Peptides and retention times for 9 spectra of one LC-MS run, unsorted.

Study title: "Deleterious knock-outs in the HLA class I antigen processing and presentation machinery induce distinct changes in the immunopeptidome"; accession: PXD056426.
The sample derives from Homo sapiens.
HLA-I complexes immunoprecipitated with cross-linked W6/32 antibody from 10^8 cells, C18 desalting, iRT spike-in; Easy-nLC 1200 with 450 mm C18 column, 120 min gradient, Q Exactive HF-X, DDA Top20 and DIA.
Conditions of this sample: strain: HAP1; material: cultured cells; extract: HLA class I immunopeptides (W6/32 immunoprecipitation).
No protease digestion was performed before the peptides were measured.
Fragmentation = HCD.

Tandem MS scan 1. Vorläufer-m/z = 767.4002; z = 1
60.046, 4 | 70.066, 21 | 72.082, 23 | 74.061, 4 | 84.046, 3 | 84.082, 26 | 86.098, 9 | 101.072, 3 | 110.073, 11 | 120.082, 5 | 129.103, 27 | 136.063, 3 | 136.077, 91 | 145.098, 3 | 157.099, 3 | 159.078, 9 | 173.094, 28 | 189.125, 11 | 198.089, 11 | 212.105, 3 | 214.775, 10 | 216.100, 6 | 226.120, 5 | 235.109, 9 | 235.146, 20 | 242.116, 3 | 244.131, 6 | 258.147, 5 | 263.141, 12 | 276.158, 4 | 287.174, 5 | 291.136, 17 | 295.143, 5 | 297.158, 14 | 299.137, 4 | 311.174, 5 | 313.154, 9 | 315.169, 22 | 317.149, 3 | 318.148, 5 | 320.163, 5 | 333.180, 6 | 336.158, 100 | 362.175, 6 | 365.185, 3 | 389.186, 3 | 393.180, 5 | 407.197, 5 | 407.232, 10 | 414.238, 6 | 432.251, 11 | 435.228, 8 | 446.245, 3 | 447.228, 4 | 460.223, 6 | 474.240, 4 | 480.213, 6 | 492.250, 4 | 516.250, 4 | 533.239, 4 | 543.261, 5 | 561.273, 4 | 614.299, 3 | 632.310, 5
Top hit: TAYVGSAV (high)
Interpreted peaks:
60.046, 4 "imm. S" | 70.066, 21 "unassigned" | 72.082, 23 "imm. V" | 74.061, 4 "a1" | 84.046, 3 "unassigned" | 84.082, 26 "unassigned" | 86.098, 9 "unassigned" | 101.072, 3 "unassigned" | 110.073, 11 "unassigned" | 120.082, 5 "unassigned" | 129.103, 27 "internal VG-CO" | 136.063, 3 "unassigned" | 136.077, 91 "imm. Y" | 145.098, 3 "a2" | 157.099, 3 "internal VG" | 159.078, 9 "internal SA" | 173.094, 28 "b2" | 189.125, 11 "y2" | 198.089, 11 "internal GSA-H2O" | 212.105, 3 "unassigned" | 214.775, 10 "unassigned" | 216.100, 6 "internal GSA" | 226.120, 5 "internal VGS-H2O" | 235.109, 9 "internal AY" | 235.146, 20 "internal YV-CO" | 242.116, 3 "unassigned" | 244.131, 6 "internal VGS" | 258.147, 5 "y3-H2O" | 263.141, 12 "internal YV" | 276.158, 4 "y3" | 287.174, 5 "unassigned" | 291.136, 17 "unassigned" | 295.143, 5 "unassigned" | 297.158, 14 "unassigned" | 299.137, 4 "unassigned" | 311.174, 5 "unassigned" | 313.154, 9 "unassigned" | 315.169, 22 "y4-H2O" | 317.149, 3 "unassigned" | 318.148, 5 "unassigned" | 320.163, 5 "internal YVG" | 333.180, 6 "y4" | 336.158, 100 "b3" | 362.175, 6 "unassigned" | 365.185, 3 "unassigned" | 389.186, 3 "unassigned" | 393.180, 5 "unassigned" | 407.197, 5 "internal YVGS" | 407.232, 10 "a4" | 414.238, 6 "y5-H2O" | 432.251, 11 "y5" | 435.228, 8 "b4" | 446.245, 3 "unassigned" | 447.228, 4 "unassigned" | 460.223, 6 "unassigned" | 474.240, 4 "b5-H2O" | 480.213, 6 "unassigned" | 492.250, 4 "b5" | 516.250, 4 "unassigned" | 533.239, 4 "unassigned" | 543.261, 5 "unassigned" | 561.273, 4 "b6-H2O" | 614.299, 3 "unassigned" | 632.310, 5 "b7-H2O"
Elution time: 52.9 minutes

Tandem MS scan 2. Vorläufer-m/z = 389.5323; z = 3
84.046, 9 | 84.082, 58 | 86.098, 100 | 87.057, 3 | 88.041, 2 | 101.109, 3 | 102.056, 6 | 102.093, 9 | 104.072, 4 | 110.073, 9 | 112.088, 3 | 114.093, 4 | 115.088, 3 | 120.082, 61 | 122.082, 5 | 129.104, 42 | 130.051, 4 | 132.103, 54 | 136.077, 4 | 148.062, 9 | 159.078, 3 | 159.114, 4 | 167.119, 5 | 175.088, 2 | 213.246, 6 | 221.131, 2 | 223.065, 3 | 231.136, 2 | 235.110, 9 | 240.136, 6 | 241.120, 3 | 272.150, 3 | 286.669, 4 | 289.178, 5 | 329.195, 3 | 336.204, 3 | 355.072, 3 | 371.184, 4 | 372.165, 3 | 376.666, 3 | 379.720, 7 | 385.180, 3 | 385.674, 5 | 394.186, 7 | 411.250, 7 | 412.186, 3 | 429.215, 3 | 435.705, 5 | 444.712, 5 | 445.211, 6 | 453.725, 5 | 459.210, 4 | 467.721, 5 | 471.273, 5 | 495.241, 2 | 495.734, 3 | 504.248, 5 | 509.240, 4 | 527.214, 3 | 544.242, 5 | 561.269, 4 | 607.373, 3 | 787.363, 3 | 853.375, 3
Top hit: KEGNDKDFTL (high)
Interpreted peaks:
84.046, 9 "imm. E-H2O" | 84.082, 58 "imm. K-NH3" | 86.098, 100 "imm. L/I" | 87.057, 3 "imm. N" | 88.041, 2 "imm. D" | 101.109, 3 "a1" | 102.056, 6 "imm. E" | 102.093, 9 "unassigned" | 104.072, 4 "unassigned" | 110.073, 9 "unassigned" | 112.088, 3 "unassigned" | 114.093, 4 "y1-H2O" | 115.088, 3 "unassigned" | 120.082, 61 "imm. F" | 122.082, 5 "unassigned" | 129.104, 42 "unassigned" | 130.051, 4 "unassigned" | 132.103, 54 "y1" | 136.077, 4 "unassigned" | 148.062, 9 "unassigned" | 159.078, 3 "unassigned" | 159.114, 4 "unassigned" | 167.119, 5 "unassigned" | 175.088, 2 "unassigned" | 213.246, 6 "unassigned" | 221.131, 2 "unassigned" | 223.065, 3 "unassigned" | 231.136, 2 "unassigned" | 235.110, 9 "unassigned" | 240.136, 6 "b2-H2O" | 241.120, 3 "b2-NH3" | 272.150, 3 "unassigned" | 286.669, 4 "unassigned" | 289.178, 5 "unassigned" | 329.195, 3 "unassigned" | 336.204, 3 "unassigned" | 355.072, 3 "unassigned" | 371.184, 4 "unassigned" | 372.165, 3 "unassigned" | 376.666, 3 "unassigned" | 379.720, 7 "unassigned" | 385.180, 3 "b7-H2O++" | 385.674, 5 "b7-NH3++" | 394.186, 7 "b7++" | 411.250, 7 "unassigned" | 412.186, 3 "b4-NH3" | 429.215, 3 "b4" | 435.705, 5 "unassigned" | 444.712, 5 "unassigned" | 445.211, 6 "unassigned" | 453.725, 5 "unassigned" | 459.210, 4 "b8-NH3++" | 467.721, 5 "b8++" | 471.273, 5 "unassigned" | 495.241, 2 "unassigned" | 495.734, 3 "unassigned" | 504.248, 5 "unassigned" | 509.240, 4 "b9-H2O++" | 527.214, 3 "b5-NH3" | 544.242, 5 "b5" | 561.269, 4 "unassigned" | 607.373, 3 "unassigned" | 787.363, 3 "b7" | 853.375, 3 "unassigned"
Elution time: 44.9 minutes

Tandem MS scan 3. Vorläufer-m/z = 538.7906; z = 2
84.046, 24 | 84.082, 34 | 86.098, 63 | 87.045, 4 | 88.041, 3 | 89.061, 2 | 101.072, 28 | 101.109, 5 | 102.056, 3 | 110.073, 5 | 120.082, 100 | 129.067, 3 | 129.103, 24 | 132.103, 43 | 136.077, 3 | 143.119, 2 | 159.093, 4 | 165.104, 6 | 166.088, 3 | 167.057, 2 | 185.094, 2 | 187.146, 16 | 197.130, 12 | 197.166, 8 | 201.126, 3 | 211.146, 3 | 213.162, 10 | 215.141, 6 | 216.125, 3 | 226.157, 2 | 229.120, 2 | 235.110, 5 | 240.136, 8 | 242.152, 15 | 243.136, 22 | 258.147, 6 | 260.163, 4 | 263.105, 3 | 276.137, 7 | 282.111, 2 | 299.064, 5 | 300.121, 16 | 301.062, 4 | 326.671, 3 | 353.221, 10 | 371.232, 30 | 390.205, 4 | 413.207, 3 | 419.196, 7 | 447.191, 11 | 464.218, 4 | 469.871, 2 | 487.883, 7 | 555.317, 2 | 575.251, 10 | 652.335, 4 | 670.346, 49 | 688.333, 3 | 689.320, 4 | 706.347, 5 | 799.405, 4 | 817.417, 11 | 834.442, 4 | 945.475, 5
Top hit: KELPSDFQL (high)
Interpreted peaks:
84.046, 24 "imm. E-H2O" | 84.082, 34 "imm. K-NH3" | 86.098, 63 "imm. L/I" | 87.045, 4 "unassigned" | 88.041, 3 "imm. D" | 89.061, 2 "unassigned" | 101.072, 28 "imm. Q" | 101.109, 5 "a1" | 102.056, 3 "imm. E" | 110.073, 5 "unassigned" | 120.082, 100 "imm. F" | 129.067, 3 "unassigned" | 129.103, 24 "unassigned" | 132.103, 43 "y1" | 136.077, 3 "unassigned" | 143.119, 2 "unassigned" | 159.093, 4 "unassigned" | 165.104, 6 "unassigned" | 166.088, 3 "unassigned" | 167.057, 2 "unassigned" | 185.094, 2 "internal PS" | 187.146, 16 "unassigned" | 197.130, 12 "unassigned" | 197.166, 8 "unassigned" | 201.126, 3 "unassigned" | 211.146, 3 "internal LP" | 213.162, 10 "unassigned" | 215.141, 6 "unassigned" | 216.125, 3 "unassigned" | 226.157, 2 "unassigned" | 229.120, 2 "unassigned" | 235.110, 5 "internal DF-CO" | 240.136, 8 "b2-H2O" | 242.152, 15 "y2-H2O" | 243.136, 22 "y2-NH3" | 258.147, 6 "b2" | 260.163, 4 "y2" | 263.105, 3 "internal DF" | 276.137, 7 "internal FQ" | 282.111, 2 "internal PSD-H2O" | 299.064, 5 "unassigned" | 300.121, 16 "internal PSD" | 301.062, 4 "unassigned" | 326.671, 3 "b6-H2O++" | 353.221, 10 "b3-H2O" | 371.232, 30 "b3" | 390.205, 4 "y3-NH3" | 413.207, 3 "internal LPSD" | 419.196, 7 "unassigned" | 447.191, 11 "internal PSDF" | 464.218, 4 "unassigned" | 469.871, 2 "unassigned" | 487.883, 7 "unassigned" | 555.317, 2 "b5" | 575.251, 10 "internal PSDFQ" | 652.335, 4 "b6-H2O" | 670.346, 49 "b6" | 688.333, 3 "y6-H2O" | 689.320, 4 "y6-NH3" | 706.347, 5 "y6" | 799.405, 4 "b7-H2O" | 817.417, 11 "b7" | 834.442, 4 "unassigned" | 945.475, 5 "b8"
Elution time: 78.1 minutes

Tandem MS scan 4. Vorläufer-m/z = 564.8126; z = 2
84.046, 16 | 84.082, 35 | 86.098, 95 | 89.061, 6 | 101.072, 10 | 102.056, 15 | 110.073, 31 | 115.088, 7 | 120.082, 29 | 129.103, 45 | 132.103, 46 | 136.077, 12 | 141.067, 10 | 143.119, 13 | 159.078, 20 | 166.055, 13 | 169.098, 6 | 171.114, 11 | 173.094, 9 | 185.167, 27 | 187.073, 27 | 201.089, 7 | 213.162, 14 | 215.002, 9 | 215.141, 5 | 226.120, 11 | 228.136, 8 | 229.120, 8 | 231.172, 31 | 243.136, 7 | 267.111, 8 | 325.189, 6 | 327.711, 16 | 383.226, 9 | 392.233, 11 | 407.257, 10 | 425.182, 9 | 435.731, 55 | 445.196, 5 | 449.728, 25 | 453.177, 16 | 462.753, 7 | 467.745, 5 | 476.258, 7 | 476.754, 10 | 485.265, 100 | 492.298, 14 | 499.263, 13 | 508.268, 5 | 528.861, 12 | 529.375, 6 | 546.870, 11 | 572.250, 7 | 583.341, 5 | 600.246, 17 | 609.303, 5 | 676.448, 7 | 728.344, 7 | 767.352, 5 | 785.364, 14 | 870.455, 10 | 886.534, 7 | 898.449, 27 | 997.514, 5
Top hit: GEEHFKGLVL (high)
Interpreted peaks:
84.046, 16 "imm. E-H2O" | 84.082, 35 "imm. K-NH3" | 86.098, 95 "imm. L/I" | 89.061, 6 "unassigned" | 101.072, 10 "unassigned" | 102.056, 15 "imm. E" | 110.073, 31 "imm. H" | 115.088, 7 "unassigned" | 120.082, 29 "imm. F" | 129.103, 45 "unassigned" | 132.103, 46 "y1" | 136.077, 12 "unassigned" | 141.067, 10 "unassigned" | 143.119, 13 "internal GL-CO" | 159.078, 20 "a2" | 166.055, 13 "unassigned" | 169.098, 6 "unassigned" | 171.114, 11 "internal GL" | 173.094, 9 "unassigned" | 185.167, 27 "unassigned" | 187.073, 27 "b2" | 201.089, 7 "unassigned" | 213.162, 14 "y2-H2O" | 215.002, 9 "unassigned" | 215.141, 5 "unassigned" | 226.120, 11 "unassigned" | 228.136, 8 "unassigned" | 229.120, 8 "unassigned" | 231.172, 31 "y2" | 243.136, 7 "unassigned" | 267.111, 8 "internal EH" | 325.189, 6 "unassigned" | 327.711, 16 "unassigned" | 383.226, 9 "unassigned" | 392.233, 11 "unassigned" | 407.257, 10 "y7++" | 425.182, 9 "a4" | 435.731, 55 "unassigned" | 445.196, 5 "unassigned" | 449.728, 25 "b8++" | 453.177, 16 "b4" | 462.753, 7 "unassigned" | 467.745, 5 "unassigned" | 476.258, 7 "unassigned" | 476.754, 10 "unassigned" | 485.265, 100 "unassigned" | 492.298, 14 "unassigned" | 499.263, 13 "b9++" | 508.268, 5 "unassigned" | 528.861, 12 "unassigned" | 529.375, 6 "y5" | 546.870, 11 "unassigned" | 572.250, 7 "a5" | 583.341, 5 "unassigned" | 600.246, 17 "b5" | 609.303, 5 "unassigned" | 676.448, 7 "y6" | 728.344, 7 "b6" | 767.352, 5 "b7-H2O" | 785.364, 14 "b7" | 870.455, 10 "a8" | 886.534, 7 "unassigned" | 898.449, 27 "b8" | 997.514, 5 "b9"
Elution time: 69.4 minutes

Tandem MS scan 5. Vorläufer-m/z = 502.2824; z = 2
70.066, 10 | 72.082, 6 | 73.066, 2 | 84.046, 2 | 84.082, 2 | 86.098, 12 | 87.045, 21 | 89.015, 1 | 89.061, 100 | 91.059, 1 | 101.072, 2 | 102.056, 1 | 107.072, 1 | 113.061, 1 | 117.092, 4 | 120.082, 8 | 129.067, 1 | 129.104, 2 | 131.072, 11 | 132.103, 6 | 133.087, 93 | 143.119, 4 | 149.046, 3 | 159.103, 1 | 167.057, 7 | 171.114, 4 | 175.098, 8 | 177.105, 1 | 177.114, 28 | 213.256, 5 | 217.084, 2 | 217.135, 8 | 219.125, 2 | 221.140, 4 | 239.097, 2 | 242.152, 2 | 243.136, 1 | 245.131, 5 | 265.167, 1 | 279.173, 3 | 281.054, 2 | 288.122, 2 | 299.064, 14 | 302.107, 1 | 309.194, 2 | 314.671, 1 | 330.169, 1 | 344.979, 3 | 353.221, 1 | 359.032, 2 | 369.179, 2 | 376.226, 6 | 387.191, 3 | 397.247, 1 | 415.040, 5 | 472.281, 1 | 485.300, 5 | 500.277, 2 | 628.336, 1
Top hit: VASEIQPFL (high)
Interpreted peaks:
70.066, 10 "imm. P" | 72.082, 6 "imm. V" | 73.066, 2 "unassigned" | 84.046, 2 "imm. E-H2O" | 84.082, 2 "unassigned" | 86.098, 12 "imm. L/I" | 87.045, 21 "unassigned" | 89.015, 1 "unassigned" | 89.061, 100 "unassigned" | 91.059, 1 "unassigned" | 101.072, 2 "imm. Q" | 102.056, 1 "imm. E" | 107.072, 1 "unassigned" | 113.061, 1 "unassigned" | 117.092, 4 "unassigned" | 120.082, 8 "imm. F" | 129.067, 1 "unassigned" | 129.104, 2 "unassigned" | 131.072, 11 "unassigned" | 132.103, 6 "y1" | 133.087, 93 "unassigned" | 143.119, 4 "a2" | 149.046, 3 "unassigned" | 159.103, 1 "unassigned" | 167.057, 7 "unassigned" | 171.114, 4 "b2" | 175.098, 8 "unassigned" | 177.105, 1 "unassigned" | 177.114, 28 "unassigned" | 213.256, 5 "unassigned" | 217.084, 2 "unassigned" | 217.135, 8 "unassigned" | 219.125, 2 "unassigned" | 221.140, 4 "unassigned" | 239.097, 2 "unassigned" | 242.152, 2 "unassigned" | 243.136, 1 "unassigned" | 245.131, 5 "unassigned" | 265.167, 1 "unassigned" | 279.173, 3 "y2" | 281.054, 2 "unassigned" | 288.122, 2 "unassigned" | 299.064, 14 "unassigned" | 302.107, 1 "unassigned" | 309.194, 2 "unassigned" | 314.671, 1 "unassigned" | 330.169, 1 "unassigned" | 344.979, 3 "unassigned" | 353.221, 1 "unassigned" | 359.032, 2 "unassigned" | 369.179, 2 "b4-H2O" | 376.226, 6 "y3" | 387.191, 3 "b4" | 397.247, 1 "unassigned" | 415.040, 5 "unassigned" | 472.281, 1 "a5" | 485.300, 5 "unassigned" | 500.277, 2 "b5" | 628.336, 1 "b6"
Elution time: 101.5 minutes

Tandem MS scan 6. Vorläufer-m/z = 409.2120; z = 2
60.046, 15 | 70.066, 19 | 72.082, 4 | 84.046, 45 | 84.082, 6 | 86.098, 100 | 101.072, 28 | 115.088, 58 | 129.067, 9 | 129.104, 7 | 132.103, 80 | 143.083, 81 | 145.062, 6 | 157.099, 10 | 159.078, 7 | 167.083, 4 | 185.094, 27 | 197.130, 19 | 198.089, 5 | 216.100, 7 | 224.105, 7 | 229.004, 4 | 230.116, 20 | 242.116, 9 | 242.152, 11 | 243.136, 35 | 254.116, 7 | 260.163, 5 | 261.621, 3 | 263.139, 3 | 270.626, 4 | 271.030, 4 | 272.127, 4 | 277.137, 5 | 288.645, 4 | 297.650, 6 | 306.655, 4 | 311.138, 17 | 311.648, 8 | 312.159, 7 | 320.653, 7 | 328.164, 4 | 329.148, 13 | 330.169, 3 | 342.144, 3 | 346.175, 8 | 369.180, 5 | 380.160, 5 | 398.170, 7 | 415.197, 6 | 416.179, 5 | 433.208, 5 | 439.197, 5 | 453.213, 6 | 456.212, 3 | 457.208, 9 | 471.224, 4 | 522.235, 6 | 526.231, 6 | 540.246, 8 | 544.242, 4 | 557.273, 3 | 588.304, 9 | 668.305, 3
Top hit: PSGSQTQI (fairly high)
Interpreted peaks:
60.046, 15 "imm. S" | 70.066, 19 "imm. P" | 72.082, 4 "unassigned" | 84.046, 45 "imm. Q-NH3" | 84.082, 6 "unassigned" | 86.098, 100 "imm. L/I" | 101.072, 28 "imm. Q" | 115.088, 58 "unassigned" | 129.067, 9 "unassigned" | 129.104, 7 "unassigned" | 132.103, 80 "y1" | 143.083, 81 "unassigned" | 145.062, 6 "internal SG" | 157.099, 10 "a2" | 159.078, 7 "unassigned" | 167.083, 4 "b2-H2O" | 185.094, 27 "b2" | 197.130, 19 "unassigned" | 198.089, 5 "internal SQ-H2O" | 216.100, 7 "internal SQ" | 224.105, 7 "b3-H2O" | 229.004, 4 "unassigned" | 230.116, 20 "internal QT" | 242.116, 9 "b3" | 242.152, 11 "y2-H2O" | 243.136, 35 "y2-NH3" | 254.116, 7 "unassigned" | 260.163, 5 "y2" | 261.621, 3 "unassigned" | 263.139, 3 "unassigned" | 270.626, 4 "unassigned" | 271.030, 4 "unassigned" | 272.127, 4 "unassigned" | 277.137, 5 "unassigned" | 288.645, 4 "unassigned" | 297.650, 6 "unassigned" | 306.655, 4 "unassigned" | 311.138, 17 "b4-H2O" | 311.648, 8 "unassigned" | 312.159, 7 "unassigned" | 320.653, 7 "unassigned" | 328.164, 4 "unassigned" | 329.148, 13 "b4" | 330.169, 3 "unassigned" | 342.144, 3 "unassigned" | 346.175, 8 "unassigned" | 369.180, 5 "unassigned" | 380.160, 5 "unassigned" | 398.170, 7 "unassigned" | 415.197, 6 "unassigned" | 416.179, 5 "unassigned" | 433.208, 5 "unassigned" | 439.197, 5 "b5-H2O" | 453.213, 6 "unassigned" | 456.212, 3 "unassigned" | 457.208, 9 "b5" | 471.224, 4 "unassigned" | 522.235, 6 "unassigned" | 526.231, 6 "unassigned" | 540.246, 8 "b6-H2O" | 544.242, 4 "unassigned" | 557.273, 3 "unassigned" | 588.304, 9 "unassigned" | 668.305, 3 "b7-H2O"
Elution time: 36.5 minutes

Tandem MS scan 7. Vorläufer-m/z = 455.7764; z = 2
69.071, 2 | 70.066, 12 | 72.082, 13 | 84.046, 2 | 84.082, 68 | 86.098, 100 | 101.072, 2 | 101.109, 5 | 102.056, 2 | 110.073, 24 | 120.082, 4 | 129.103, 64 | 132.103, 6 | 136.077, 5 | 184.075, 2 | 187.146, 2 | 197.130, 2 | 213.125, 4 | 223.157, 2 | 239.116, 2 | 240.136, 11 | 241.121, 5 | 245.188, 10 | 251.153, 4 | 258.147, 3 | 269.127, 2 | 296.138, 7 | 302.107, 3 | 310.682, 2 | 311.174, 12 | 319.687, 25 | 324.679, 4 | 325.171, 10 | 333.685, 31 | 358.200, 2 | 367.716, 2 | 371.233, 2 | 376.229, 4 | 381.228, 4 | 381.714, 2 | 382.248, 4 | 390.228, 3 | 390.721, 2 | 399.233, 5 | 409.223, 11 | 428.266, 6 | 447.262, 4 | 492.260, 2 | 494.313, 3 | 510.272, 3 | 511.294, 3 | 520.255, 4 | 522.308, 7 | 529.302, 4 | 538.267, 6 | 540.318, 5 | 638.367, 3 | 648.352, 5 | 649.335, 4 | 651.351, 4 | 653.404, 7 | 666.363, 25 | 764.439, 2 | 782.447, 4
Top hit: KEIGTHIL (high)
Interpreted peaks:
69.071, 2 "unassigned" | 70.066, 12 "unassigned" | 72.082, 13 "unassigned" | 84.046, 2 "imm. E-H2O" | 84.082, 68 "imm. K-NH3" | 86.098, 100 "imm. L/I" | 101.072, 2 "unassigned" | 101.109, 5 "a1" | 102.056, 2 "imm. E" | 110.073, 24 "imm. H" | 120.082, 4 "unassigned" | 129.103, 64 "unassigned" | 132.103, 6 "y1" | 136.077, 5 "unassigned" | 184.075, 2 "unassigned" | 187.146, 2 "unassigned" | 197.130, 2 "unassigned" | 213.125, 4 "unassigned" | 223.157, 2 "internal HI-CO" | 239.116, 2 "internal TH" | 240.136, 11 "b2-H2O" | 241.121, 5 "b2-NH3" | 245.188, 10 "y2" | 251.153, 4 "internal HI" | 258.147, 3 "b2" | 269.127, 2 "unassigned" | 296.138, 7 "internal GTH" | 302.107, 3 "unassigned" | 310.682, 2 "unassigned" | 311.174, 12 "unassigned" | 319.687, 25 "unassigned" | 324.679, 4 "b6-H2O++" | 325.171, 10 "b6-NH3++" | 333.685, 31 "b6++" | 358.200, 2 "unassigned" | 367.716, 2 "unassigned" | 371.233, 2 "b3" | 376.229, 4 "unassigned" | 381.228, 4 "unassigned" | 381.714, 2 "b7-NH3++" | 382.248, 4 "y3" | 390.228, 3 "b7++" | 390.721, 2 "unassigned" | 399.233, 5 "unassigned" | 409.223, 11 "internal IGTH" | 428.266, 6 "unassigned" | 447.262, 4 "precursor-NH3++" | 492.260, 2 "unassigned" | 494.313, 3 "unassigned" | 510.272, 3 "unassigned" | 511.294, 3 "b5-H2O" | 520.255, 4 "unassigned" | 522.308, 7 "y5-H2O" | 529.302, 4 "b5" | 538.267, 6 "unassigned" | 540.318, 5 "y5" | 638.367, 3 "a6" | 648.352, 5 "b6-H2O" | 649.335, 4 "b6-NH3" | 651.351, 4 "unassigned" | 653.404, 7 "y6" | 666.363, 25 "b6" | 764.439, 2 "y7-H2O" | 782.447, 4 "y7"
Elution time: 45.0 minutes

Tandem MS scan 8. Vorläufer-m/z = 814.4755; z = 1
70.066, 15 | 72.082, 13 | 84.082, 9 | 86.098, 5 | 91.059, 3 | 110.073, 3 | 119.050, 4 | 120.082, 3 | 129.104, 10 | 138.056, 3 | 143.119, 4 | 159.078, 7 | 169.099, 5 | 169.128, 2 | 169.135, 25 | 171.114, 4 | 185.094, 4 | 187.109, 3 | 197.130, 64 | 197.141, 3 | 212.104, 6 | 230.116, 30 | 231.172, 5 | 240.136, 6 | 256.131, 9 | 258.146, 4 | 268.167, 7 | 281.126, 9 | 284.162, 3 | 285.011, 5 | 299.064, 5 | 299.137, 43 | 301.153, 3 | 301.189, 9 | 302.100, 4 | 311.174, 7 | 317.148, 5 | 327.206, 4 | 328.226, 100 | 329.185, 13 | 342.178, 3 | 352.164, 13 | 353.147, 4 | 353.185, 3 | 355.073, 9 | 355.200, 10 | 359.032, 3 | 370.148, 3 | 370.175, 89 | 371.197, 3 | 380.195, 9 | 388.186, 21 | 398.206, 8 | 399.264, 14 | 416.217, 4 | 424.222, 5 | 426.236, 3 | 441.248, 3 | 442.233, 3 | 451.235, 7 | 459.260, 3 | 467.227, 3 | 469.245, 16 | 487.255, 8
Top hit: SAAVSAPVL (high)
Interpreted peaks:
70.066, 15 "imm. P" | 72.082, 13 "imm. V" | 84.082, 9 "unassigned" | 86.098, 5 "imm. L/I" | 91.059, 3 "unassigned" | 110.073, 3 "unassigned" | 119.050, 4 "unassigned" | 120.082, 3 "unassigned" | 129.104, 10 "unassigned" | 138.056, 3 "unassigned" | 143.119, 4 "unassigned" | 159.078, 7 "b2" | 169.099, 5 "unassigned" | 169.128, 2 "unassigned" | 169.135, 25 "unassigned" | 171.114, 4 "unassigned" | 185.094, 4 "unassigned" | 187.109, 3 "unassigned" | 197.130, 64 "unassigned" | 197.141, 3 "unassigned" | 212.104, 6 "unassigned" | 230.116, 30 "b3" | 231.172, 5 "y2" | 240.136, 6 "internal AVS-H2O" | 256.131, 9 "internal SAP" | 258.146, 4 "internal AVS" | 268.167, 7 "internal APV" | 281.126, 9 "unassigned" | 284.162, 3 "unassigned" | 285.011, 5 "unassigned" | 299.064, 5 "unassigned" | 299.137, 43 "unassigned" | 301.153, 3 "unassigned" | 301.189, 9 "a4" | 302.100, 4 "unassigned" | 311.174, 7 "b4-H2O" | 317.148, 5 "unassigned" | 327.206, 4 "unassigned" | 328.226, 100 "y3" | 329.185, 13 "b4" | 342.178, 3 "unassigned" | 352.164, 13 "unassigned" | 353.147, 4 "unassigned" | 353.185, 3 "unassigned" | 355.073, 9 "unassigned" | 355.200, 10 "internal VSAP" | 359.032, 3 "unassigned" | 370.148, 3 "unassigned" | 370.175, 89 "unassigned" | 371.197, 3 "unassigned" | 380.195, 9 "unassigned" | 388.186, 21 "unassigned" | 398.206, 8 "b5-H2O" | 399.264, 14 "y4" | 416.217, 4 "b5" | 424.222, 5 "unassigned" | 426.236, 3 "unassigned" | 441.248, 3 "unassigned" | 442.233, 3 "unassigned" | 451.235, 7 "unassigned" | 459.260, 3 "a6" | 467.227, 3 "unassigned" | 469.245, 16 "b6-H2O" | 487.255, 8 "b6"
Elution time: 77.5 minutes

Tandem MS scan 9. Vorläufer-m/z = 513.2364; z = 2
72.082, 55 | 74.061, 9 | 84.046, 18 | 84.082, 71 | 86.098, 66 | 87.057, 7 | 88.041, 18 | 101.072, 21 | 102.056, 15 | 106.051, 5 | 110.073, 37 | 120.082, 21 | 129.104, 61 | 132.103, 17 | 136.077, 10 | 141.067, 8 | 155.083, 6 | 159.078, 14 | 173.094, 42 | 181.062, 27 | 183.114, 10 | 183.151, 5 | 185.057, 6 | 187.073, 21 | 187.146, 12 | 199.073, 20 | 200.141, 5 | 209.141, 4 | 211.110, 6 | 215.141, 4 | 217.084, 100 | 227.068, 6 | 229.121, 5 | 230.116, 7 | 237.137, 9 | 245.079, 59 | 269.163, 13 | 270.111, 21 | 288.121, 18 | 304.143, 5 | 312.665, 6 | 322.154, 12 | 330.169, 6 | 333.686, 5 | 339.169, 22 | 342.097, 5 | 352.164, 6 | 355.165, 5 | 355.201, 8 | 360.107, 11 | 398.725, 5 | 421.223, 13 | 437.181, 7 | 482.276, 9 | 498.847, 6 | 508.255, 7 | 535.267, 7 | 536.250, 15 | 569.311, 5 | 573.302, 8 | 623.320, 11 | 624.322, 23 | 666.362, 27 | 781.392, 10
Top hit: DEDPSHVNL (high)
Interpreted peaks:
72.082, 55 "imm. V" | 74.061, 9 "unassigned" | 84.046, 18 "imm. E-H2O" | 84.082, 71 "unassigned" | 86.098, 66 "imm. L/I" | 87.057, 7 "imm. N" | 88.041, 18 "a1" | 101.072, 21 "unassigned" | 102.056, 15 "imm. E" | 106.051, 5 "unassigned" | 110.073, 37 "imm. H" | 120.082, 21 "unassigned" | 129.104, 61 "unassigned" | 132.103, 17 "y1" | 136.077, 10 "unassigned" | 141.067, 8 "unassigned" | 155.083, 6 "unassigned" | 159.078, 14 "unassigned" | 173.094, 42 "unassigned" | 181.062, 27 "unassigned" | 183.114, 10 "unassigned" | 183.151, 5 "unassigned" | 185.057, 6 "unassigned" | 187.073, 21 "unassigned" | 187.146, 12 "unassigned" | 199.073, 20 "unassigned" | 200.141, 5 "unassigned" | 209.141, 4 "unassigned" | 211.110, 6 "unassigned" | 215.141, 4 "unassigned" | 217.084, 100 "a2" | 227.068, 6 "b2-H2O" | 229.121, 5 "y2-NH3" | 230.116, 7 "unassigned" | 237.137, 9 "unassigned" | 245.079, 59 "b2" | 269.163, 13 "unassigned" | 270.111, 21 "unassigned" | 288.121, 18 "unassigned" | 304.143, 5 "internal PSH-H2O" | 312.665, 6 "unassigned" | 322.154, 12 "internal PSH" | 330.169, 6 "unassigned" | 333.686, 5 "y6++" | 339.169, 22 "unassigned" | 342.097, 5 "b3-H2O" | 352.164, 6 "unassigned" | 355.165, 5 "unassigned" | 355.201, 8 "unassigned" | 360.107, 11 "b3" | 398.725, 5 "unassigned" | 421.223, 13 "internal PSHV" | 437.181, 7 "internal DPSH" | 482.276, 9 "y4" | 498.847, 6 "unassigned" | 508.255, 7 "unassigned" | 535.267, 7 "internal PSHVN" | 536.250, 15 "unassigned" | 569.311, 5 "y5" | 573.302, 8 "unassigned" | 623.320, 11 "unassigned" | 624.322, 23 "unassigned" | 666.362, 27 "y6" | 781.392, 10 "y7"
Elution time: 52.5 minutes